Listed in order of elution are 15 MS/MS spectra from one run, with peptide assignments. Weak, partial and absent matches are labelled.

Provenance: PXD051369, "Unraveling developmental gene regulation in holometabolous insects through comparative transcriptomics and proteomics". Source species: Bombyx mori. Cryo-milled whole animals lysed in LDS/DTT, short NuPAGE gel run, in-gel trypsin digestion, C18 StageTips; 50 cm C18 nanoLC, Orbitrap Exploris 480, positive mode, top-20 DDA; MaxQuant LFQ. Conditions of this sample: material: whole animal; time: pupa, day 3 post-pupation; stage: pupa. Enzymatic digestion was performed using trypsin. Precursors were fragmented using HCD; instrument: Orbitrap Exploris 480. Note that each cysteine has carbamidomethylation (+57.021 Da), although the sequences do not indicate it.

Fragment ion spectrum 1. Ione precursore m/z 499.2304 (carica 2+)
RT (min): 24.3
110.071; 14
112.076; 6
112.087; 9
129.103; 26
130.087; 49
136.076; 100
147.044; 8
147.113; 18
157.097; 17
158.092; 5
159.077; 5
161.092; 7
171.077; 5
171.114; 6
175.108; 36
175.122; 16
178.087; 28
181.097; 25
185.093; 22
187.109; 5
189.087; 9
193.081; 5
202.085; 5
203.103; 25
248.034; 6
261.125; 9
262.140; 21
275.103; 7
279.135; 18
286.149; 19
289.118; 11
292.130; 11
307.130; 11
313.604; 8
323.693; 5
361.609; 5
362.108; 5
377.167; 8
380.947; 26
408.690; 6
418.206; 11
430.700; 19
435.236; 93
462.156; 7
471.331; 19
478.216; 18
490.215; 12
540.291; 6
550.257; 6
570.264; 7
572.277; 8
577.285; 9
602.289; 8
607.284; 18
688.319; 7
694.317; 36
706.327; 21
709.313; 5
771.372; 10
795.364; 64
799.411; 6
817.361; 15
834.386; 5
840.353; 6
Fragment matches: immonium Y 136.08, y3 435.24, y7 795.36, y6 694.32, a2 175.11, b2 203.10, b2-H2O 185.09, y5 607.28, y1 175.12, y3-NH3 418.21, PY internal 261.13, TS internal 189.09, immonium R-NH3 112.09, TS-CO internal 161.09, TS-H2O internal 171.08, y1-NH3 158.09
Proposed peptides:
- TTTSGDPYR (90%)
Chemical formula: C41H64N12O17
Monoisotopic mass: 996.4512 Da

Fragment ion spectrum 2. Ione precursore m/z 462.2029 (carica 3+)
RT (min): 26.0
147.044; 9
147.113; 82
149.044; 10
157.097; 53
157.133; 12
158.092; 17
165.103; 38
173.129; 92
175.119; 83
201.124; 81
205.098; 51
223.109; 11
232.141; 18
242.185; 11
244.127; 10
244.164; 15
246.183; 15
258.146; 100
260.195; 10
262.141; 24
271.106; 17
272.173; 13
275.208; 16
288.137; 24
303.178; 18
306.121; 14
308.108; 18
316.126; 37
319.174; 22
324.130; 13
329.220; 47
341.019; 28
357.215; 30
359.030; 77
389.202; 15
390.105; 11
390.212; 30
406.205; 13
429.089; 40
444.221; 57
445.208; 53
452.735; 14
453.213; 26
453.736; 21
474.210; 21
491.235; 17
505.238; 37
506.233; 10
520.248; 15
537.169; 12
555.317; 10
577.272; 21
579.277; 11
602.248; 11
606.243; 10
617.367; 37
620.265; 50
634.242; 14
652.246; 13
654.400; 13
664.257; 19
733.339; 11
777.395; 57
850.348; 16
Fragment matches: y1 175.12, y5 620.27, y4 505.24, y3 390.21, b5-H2O 474.21, y2 303.18, y1-NH3 158.09, b3-H2O 306.12, b6-H2O 634.24, b3 324.13, b6 652.25, y5-H2O 602.25
Proposed peptides:
- EGHPACLDDSQR (99%)
Chemical formula: C54H85N19O22S
Monoisotopic mass: 1383.5837 Da

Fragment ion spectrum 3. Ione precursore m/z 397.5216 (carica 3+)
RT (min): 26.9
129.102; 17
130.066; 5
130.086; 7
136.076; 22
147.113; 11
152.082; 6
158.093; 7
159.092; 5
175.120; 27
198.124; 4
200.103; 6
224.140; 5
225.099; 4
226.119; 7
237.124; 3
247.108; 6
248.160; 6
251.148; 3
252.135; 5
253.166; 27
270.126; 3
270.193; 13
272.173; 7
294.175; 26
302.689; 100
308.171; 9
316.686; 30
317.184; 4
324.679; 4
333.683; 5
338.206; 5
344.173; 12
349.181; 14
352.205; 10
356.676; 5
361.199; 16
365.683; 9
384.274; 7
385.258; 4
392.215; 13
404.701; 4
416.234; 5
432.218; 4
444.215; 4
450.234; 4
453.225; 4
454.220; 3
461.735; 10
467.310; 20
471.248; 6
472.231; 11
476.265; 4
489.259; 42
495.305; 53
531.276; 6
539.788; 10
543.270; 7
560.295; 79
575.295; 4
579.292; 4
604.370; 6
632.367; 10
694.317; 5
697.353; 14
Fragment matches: no assignments
Proposed peptides: no peptide assigned
Some peaks fit a peptide that may have been co-isolated: LRPQHAQWR (3+), giving y1 175.12, b2 270.19, y2 361.20, y3 489.26, b4 495.31, y4 560.30, b5 632.37, y5 697.35

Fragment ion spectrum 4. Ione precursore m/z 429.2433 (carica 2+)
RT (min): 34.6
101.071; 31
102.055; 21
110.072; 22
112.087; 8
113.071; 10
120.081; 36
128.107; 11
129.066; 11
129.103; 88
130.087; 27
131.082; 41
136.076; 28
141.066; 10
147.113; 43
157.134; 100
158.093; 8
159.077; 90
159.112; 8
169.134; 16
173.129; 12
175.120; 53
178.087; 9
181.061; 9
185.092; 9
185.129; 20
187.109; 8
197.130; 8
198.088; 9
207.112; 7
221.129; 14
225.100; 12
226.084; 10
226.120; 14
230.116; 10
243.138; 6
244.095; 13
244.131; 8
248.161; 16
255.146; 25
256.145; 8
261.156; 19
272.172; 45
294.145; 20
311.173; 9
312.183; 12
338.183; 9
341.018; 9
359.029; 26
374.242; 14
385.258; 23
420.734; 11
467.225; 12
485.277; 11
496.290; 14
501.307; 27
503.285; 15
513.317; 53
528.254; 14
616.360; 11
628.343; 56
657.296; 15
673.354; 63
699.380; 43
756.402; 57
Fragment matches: y5 628.34, y1 175.12, y4 513.32, y2 272.17, immonium Q 101.07, y2-NH3 255.15, y3 385.26, y4-NH3 496.29, parent-NH3++ 420.73, y1-NH3 158.09, immonium R-NH3 112.09
Proposed peptides:
- TKDQIPR (90%)
Chemical formula: C36H64N12O12
Monoisotopic mass: 856.4767 Da

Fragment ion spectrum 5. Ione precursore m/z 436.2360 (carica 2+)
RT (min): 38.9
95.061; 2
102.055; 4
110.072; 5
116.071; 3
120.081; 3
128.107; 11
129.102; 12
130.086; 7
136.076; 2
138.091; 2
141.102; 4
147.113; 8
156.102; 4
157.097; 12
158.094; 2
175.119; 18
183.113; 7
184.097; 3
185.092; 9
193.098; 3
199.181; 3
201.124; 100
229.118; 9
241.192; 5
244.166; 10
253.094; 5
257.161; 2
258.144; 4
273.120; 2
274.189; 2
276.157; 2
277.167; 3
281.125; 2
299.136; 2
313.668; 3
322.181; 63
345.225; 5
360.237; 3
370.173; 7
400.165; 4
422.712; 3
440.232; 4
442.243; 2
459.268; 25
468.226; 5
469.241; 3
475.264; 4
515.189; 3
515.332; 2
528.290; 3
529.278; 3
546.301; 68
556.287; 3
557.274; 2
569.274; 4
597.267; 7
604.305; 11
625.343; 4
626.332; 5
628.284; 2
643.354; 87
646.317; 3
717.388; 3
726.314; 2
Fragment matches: a2 201.12, y6 643.35, y5 546.30, y6++ 322.18, y4 459.27, y1 175.12, PS-CO internal 157.10, PS internal 185.09, b2 229.12, PSNA internal 370.17, y3 345.23, y6-NH3 626.33, y6-H2O 625.34, y5-NH3 529.28, y6-NH3++ 313.67, PSNAV internal 469.24, y5-H2O 528.29, y2 274.19, PSN internal 299.14, y1-NH3 158.09, SNA internal 273.12, PSN-H2O internal 281.13, y4-NH3 442.24, y2-NH3 257.16
Proposed peptides:
- DLPSNAVR (98%)
Chemical formula: C36H62N12O13
Monoisotopic mass: 870.4559 Da
Protein match: Bifunctional purine biosynthesis protein ATIC (A0A8R2HNV9)

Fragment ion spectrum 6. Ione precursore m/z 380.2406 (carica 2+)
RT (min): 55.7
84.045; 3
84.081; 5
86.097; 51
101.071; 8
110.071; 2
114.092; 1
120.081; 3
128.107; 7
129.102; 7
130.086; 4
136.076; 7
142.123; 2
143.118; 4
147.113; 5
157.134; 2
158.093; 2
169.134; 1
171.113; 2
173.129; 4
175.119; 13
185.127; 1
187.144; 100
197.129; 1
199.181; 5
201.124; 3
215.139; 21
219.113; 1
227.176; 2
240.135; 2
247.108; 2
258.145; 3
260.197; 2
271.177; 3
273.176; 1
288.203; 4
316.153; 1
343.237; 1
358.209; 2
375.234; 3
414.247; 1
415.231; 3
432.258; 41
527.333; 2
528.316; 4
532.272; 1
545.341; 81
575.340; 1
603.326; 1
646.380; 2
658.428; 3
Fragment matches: a2 187.14, y5 545.34, immonium L/I 86.10, y4 432.26, b2 215.14, y1 175.12, LI-CO internal 199.18, IG-CO internal 143.12, y5-NH3 528.32, SI-CO internal 173.13, y2 288.20, y6 658.43, y4-NH3 415.23, y2-NH3 271.18, y3 375.23, IGS internal 258.15, SI internal 201.12, IGS-H2O internal 240.14, y1-NH3 158.09, LI internal 227.18, y5-H2O 527.33, IG internal 171.11, y3-NH3 358.21, y4-H2O 414.25, y5++ 273.18, b2-H2O 197.13
Proposed peptides:
- TLIGSIR (95%)
Chemical formula: C33H62N10O10
Monoisotopic mass: 758.4650 Da
Protein match: Major facilitator superfamily (MFS) profile domain-containing protein (A0A8R1WKU9)

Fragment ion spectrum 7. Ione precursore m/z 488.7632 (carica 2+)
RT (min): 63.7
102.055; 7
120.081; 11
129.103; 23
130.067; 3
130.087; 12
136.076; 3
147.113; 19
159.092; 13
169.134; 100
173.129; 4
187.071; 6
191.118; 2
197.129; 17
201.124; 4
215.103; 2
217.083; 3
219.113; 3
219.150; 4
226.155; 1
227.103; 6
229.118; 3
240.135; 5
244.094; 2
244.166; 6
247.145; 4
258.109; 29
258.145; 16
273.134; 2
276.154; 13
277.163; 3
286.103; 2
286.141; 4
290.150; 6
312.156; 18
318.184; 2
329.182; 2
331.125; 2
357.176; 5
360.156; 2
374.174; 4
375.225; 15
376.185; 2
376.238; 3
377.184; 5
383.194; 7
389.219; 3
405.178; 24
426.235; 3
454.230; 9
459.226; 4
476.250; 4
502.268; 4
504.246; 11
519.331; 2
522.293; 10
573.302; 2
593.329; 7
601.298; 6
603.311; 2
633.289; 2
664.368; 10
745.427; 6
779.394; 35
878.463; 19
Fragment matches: no assignments
Proposed peptides: no peptide assigned

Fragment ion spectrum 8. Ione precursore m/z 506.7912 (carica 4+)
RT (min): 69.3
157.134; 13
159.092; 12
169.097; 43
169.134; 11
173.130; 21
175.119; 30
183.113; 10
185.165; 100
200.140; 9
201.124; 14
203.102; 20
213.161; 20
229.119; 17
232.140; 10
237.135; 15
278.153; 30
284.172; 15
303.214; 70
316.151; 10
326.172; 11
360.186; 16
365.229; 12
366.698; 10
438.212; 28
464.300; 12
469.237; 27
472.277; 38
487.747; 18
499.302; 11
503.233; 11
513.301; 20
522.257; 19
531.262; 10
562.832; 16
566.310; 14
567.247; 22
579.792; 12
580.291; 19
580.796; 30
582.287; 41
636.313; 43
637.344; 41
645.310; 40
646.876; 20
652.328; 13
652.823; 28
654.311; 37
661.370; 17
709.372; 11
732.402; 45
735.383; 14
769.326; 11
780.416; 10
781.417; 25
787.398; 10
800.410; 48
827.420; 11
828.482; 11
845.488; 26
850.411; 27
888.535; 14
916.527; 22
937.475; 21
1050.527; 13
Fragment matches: y6 732.40, y4 472.28, b12++ 646.88, b9++ 513.30, b10++ 562.83, b8 888.54, b3 365.23, b4 464.30, y6++ 366.70
Proposed peptides:
- KVHVPVEVHVPAPYPVEK (75%)

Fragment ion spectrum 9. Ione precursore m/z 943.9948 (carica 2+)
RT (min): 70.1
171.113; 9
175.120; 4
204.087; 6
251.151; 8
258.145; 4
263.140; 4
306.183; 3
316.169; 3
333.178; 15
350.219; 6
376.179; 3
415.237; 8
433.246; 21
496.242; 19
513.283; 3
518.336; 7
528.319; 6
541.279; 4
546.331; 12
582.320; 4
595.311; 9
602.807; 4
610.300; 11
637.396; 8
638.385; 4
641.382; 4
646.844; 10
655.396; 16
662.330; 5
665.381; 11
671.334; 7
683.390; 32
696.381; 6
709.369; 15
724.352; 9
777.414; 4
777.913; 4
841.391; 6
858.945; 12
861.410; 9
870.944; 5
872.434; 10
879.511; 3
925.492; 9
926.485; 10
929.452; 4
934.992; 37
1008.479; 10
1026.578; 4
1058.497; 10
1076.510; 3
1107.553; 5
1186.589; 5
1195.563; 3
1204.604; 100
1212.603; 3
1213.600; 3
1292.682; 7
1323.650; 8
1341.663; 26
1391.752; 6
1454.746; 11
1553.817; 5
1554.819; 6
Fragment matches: no assignments
Proposed peptides: no peptide assigned

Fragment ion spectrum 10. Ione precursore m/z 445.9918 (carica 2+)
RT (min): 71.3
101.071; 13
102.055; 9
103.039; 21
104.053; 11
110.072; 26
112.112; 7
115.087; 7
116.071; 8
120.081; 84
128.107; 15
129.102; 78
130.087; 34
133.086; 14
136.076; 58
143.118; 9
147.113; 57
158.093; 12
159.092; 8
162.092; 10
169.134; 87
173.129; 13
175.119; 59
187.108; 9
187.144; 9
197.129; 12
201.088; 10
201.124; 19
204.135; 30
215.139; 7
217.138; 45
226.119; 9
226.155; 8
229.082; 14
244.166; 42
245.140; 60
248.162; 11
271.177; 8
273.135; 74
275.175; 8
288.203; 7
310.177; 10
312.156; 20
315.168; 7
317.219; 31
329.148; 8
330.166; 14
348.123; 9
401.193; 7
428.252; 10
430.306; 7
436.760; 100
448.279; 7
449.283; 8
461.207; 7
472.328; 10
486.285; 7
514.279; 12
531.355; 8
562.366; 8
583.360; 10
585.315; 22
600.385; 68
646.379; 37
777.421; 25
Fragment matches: no assignments
Proposed peptides: no confident match

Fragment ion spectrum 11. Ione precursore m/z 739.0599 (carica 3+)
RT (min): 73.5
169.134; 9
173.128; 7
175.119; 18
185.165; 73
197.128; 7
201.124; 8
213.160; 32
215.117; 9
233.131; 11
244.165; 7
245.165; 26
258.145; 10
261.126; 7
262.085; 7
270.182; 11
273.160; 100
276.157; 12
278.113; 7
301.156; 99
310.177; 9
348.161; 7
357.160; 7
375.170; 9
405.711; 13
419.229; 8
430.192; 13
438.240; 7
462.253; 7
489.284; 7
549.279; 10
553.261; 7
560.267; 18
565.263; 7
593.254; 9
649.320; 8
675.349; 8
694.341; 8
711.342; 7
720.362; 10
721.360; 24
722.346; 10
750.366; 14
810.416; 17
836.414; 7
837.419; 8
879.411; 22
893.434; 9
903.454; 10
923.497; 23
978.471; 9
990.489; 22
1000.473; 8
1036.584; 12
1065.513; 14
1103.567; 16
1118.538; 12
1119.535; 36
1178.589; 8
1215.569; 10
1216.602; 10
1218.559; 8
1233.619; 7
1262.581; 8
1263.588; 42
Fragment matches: no assignments
Proposed peptides: not identified

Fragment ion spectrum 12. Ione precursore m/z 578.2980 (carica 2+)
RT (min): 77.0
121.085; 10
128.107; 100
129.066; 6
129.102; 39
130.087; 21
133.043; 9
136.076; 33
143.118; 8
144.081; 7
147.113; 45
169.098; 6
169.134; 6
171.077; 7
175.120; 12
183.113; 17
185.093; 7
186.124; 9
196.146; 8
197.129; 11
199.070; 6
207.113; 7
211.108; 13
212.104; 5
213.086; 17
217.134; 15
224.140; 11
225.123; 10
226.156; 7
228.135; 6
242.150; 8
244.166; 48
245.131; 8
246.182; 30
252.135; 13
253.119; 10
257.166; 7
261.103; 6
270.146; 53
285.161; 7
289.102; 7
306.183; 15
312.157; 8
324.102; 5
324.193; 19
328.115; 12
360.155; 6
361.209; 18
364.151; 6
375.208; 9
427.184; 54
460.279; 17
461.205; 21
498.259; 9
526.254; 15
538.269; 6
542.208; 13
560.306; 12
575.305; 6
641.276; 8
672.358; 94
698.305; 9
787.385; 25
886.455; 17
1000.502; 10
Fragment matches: no assignments
Proposed peptides: not identified

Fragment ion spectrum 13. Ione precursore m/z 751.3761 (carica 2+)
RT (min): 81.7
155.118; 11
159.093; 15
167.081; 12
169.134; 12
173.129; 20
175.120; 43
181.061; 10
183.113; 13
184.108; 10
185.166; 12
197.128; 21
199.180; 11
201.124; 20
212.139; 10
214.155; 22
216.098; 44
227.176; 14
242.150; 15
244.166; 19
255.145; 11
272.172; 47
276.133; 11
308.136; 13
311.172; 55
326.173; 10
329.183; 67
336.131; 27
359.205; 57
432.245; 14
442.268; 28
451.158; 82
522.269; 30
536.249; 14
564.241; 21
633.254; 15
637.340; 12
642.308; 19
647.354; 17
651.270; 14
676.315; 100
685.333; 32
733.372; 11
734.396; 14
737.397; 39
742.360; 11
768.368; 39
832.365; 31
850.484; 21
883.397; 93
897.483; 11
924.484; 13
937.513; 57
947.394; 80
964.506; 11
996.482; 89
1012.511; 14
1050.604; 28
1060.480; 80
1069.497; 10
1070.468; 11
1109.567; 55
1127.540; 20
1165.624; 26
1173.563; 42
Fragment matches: no assignments
Proposed peptides: no reliable match

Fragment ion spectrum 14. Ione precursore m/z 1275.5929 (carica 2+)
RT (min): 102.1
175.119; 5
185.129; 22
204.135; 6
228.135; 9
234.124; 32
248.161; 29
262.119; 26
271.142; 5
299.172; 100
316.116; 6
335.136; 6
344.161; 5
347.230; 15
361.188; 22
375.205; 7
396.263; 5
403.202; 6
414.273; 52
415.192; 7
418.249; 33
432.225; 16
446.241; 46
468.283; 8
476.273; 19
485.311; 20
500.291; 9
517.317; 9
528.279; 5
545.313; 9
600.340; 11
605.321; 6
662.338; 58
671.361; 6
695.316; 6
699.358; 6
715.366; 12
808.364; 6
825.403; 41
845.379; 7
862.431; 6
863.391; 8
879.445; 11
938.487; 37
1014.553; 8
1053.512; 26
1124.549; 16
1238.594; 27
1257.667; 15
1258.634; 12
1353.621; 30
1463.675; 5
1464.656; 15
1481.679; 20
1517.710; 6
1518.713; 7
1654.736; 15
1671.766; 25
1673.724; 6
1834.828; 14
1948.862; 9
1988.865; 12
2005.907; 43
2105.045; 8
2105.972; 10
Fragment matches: no assignments
Proposed peptides: unknown

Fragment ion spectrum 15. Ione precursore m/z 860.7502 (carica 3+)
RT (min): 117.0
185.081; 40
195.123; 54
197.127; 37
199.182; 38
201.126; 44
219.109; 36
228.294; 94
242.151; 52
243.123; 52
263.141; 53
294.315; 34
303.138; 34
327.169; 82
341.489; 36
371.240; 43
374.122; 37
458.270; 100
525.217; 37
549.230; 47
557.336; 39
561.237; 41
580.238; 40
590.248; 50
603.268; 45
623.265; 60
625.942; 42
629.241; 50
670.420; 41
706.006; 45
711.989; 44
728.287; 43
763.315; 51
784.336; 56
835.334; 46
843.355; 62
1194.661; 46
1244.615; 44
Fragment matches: no assignments
Proposed peptides: no peptide assigned